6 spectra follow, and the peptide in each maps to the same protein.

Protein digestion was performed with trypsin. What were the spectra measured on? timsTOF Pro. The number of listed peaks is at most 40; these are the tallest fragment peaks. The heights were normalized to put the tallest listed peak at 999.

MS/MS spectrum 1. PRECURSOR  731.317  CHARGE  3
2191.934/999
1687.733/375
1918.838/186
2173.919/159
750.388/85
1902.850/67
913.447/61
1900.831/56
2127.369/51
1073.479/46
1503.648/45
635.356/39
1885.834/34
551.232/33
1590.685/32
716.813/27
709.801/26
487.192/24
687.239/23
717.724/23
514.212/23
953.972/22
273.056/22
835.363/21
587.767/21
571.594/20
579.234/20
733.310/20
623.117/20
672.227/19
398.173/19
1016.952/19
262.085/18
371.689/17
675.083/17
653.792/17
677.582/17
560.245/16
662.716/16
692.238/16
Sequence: C[Carbamidomethyl]ESKPSAEETC[Carbamidomethyl]YDKFNAR, 99%
Matched peaks: a2 (262.085), b4-H2O (487.192), int. PSAEE (514.212), b10-H2O 2+ (551.232), y9 2+ (587.767), y5 (635.356), y11 2+ (716.813), y6 (750.388), y14-H2O 2+ (835.363), y7 (913.447), y8 (1073.479), y12 (1503.648), y13 (1590.685), y14 (1687.733), y16-NH3 (1885.834), y16 (1902.850), parent (2191.934)

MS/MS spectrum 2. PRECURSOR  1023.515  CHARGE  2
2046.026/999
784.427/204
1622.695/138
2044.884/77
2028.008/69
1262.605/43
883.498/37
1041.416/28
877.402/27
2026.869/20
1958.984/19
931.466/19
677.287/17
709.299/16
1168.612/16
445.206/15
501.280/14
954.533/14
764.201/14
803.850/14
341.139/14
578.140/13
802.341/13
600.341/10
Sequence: SPPYTMTVNTAVPSPTNLR, 99%
Matched peaks: b4 (445.206), y5 (600.341), b6 (677.287), y7 (784.427), b8 (877.402), y8 (883.498), y17 2+ (931.466), y9 (954.533), b12 (1262.605), y18 (1958.984), parent (2046.026)

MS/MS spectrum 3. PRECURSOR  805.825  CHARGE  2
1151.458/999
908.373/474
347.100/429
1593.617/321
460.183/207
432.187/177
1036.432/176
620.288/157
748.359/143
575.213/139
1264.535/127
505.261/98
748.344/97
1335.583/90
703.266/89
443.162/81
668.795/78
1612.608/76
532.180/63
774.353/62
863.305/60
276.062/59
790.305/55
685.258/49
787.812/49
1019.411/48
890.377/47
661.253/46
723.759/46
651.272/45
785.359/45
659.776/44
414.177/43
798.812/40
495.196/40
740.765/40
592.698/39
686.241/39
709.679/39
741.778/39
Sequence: C[Carbamidomethyl]DAIDQC[Carbamidomethyl]QDQETK, 99%
Matched peaks: b2 (276.062), b3 (347.100), a4 (432.187), b4 (460.183), y4 (505.261), int. DQC[Carbamidomethyl]Q (532.180), b5 (575.213), y5 (620.288), y11-NH3 2+ (659.776), b6-H2O (685.258), b6-NH3 (686.241), b6 (703.266), y6 (748.344), b7 (863.305), y7-H2O (890.377), y7 (908.373), y8-NH3 (1019.411), y8 (1036.432), y9 (1151.458), y10 (1264.535), y11 (1335.583)

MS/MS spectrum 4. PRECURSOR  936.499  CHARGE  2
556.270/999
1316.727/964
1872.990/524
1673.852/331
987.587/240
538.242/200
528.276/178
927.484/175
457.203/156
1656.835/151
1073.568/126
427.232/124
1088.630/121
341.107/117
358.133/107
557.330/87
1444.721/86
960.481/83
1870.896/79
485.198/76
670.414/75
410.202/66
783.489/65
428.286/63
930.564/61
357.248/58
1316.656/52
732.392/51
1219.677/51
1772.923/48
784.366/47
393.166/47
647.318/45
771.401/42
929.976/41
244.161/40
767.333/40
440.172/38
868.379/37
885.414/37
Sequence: VVNNEPMTGFLIEAIPK, 99%
Matched peaks: y3 (357.248), int. NNE (358.133), b4-NH3 (410.202), b4 (427.232), y4 (428.286), int. VNNE (457.203), a5 (528.276), b5 (556.270), y5 (557.330), int. PMTGFL (647.318), y6 (670.414), b7-NH3 (767.333), y14-H2O 2+ (771.401), y7 (783.489), b7 (784.366), b8-NH3 (868.379), b8 (885.414), parent-H2O 2+ (927.484), y8 (930.564), y9 (987.587), y10 (1088.630), y11 (1219.677), y12 (1316.727), b13 (1444.721), y15-NH3 (1656.835), y15 (1673.852), y16 (1772.923)

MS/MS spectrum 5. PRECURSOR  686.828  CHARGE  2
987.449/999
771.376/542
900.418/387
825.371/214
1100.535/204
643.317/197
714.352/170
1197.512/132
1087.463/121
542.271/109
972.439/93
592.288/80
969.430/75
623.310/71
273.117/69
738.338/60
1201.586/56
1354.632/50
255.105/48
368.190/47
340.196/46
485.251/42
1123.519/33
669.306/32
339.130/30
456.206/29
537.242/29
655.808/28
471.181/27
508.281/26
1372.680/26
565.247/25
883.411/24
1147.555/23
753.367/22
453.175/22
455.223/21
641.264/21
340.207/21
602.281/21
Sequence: GNTLSEGATGYFR, 99%
Matched peaks: b3-H2O (255.105), b3 (273.117), b4-H2O (368.190), b5-H2O (455.223), b5-NH3 (456.206), y3 (485.251), y4 (542.271), y11-H2O 2+ (592.288), b6 (602.281), y5 (643.317), y6 (714.352), y7-H2O (753.367), y7 (771.376), y8 (900.418), y9-H2O (969.430), y9 (987.449), y10 (1100.535), y11 (1201.586)
Looks chimeric with: GTQDFSDDSFVR (2+, m/z 687.30): y5 (623.310), y6 (738.338), y7 (825.371), y8 (972.439), y9 (1087.463)

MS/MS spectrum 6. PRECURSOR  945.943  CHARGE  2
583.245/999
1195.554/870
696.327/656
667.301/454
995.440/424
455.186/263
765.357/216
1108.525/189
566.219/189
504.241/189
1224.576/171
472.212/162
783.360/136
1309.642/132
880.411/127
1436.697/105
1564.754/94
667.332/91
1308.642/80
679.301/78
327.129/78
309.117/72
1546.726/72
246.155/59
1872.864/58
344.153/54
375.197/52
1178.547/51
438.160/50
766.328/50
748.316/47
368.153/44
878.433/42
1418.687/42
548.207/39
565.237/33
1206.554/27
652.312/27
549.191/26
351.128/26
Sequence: [Gln->pyro-Glu]-QSQQQISLDNVYEEAR, 99%
Matched peaks: y2 (246.155), b3-H2O (309.117), b3 (327.129), int. SQQ (344.153), y3 (375.197), b4-NH3 (438.160), b4 (455.186), int. SQQQ (472.212), y4 (504.241), b5-H2O (565.237), b5-NH3 (566.219), b5 (583.245), y5 (667.301), b6-NH3 (679.301), b6 (696.327), b7-H2O (765.357), b7-NH3 (766.328), b7 (783.360), b8-H2O (878.433), y7 (880.411), y8 (995.440), y9 (1108.525), y10 (1195.554), b11 (1224.576), y11 (1308.642), y12-H2O (1418.687), y12 (1436.697), y13 (1564.754)

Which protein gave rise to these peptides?
Fibronectin (LOC113044581, A0A6P6JME4, Carassius auratus).